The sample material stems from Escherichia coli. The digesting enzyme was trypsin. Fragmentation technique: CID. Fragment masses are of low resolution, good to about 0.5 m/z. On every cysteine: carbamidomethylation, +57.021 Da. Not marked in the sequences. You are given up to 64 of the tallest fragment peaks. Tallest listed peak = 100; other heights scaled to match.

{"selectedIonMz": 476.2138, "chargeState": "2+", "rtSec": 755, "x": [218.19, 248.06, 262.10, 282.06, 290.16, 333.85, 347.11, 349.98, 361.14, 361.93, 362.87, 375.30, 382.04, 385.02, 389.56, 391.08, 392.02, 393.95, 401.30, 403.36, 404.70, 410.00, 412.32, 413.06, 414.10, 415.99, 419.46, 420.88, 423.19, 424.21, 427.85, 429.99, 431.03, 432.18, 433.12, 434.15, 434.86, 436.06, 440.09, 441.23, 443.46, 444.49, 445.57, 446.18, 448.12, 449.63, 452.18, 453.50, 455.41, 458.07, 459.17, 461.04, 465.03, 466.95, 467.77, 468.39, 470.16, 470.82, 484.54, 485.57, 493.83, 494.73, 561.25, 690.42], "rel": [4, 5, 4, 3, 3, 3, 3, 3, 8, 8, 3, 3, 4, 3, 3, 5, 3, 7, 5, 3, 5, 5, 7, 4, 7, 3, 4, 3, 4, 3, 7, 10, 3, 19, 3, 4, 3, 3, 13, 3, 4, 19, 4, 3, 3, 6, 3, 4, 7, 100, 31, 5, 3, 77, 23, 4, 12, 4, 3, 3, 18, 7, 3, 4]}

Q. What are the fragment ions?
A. 218.19 y2, 262.10 b2, 391.08 b3, 466.95 precursor-H2O++, 561.25 y5, 690.42 y6

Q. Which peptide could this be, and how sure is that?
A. M(ox)NEQSQAK (prob. 90%)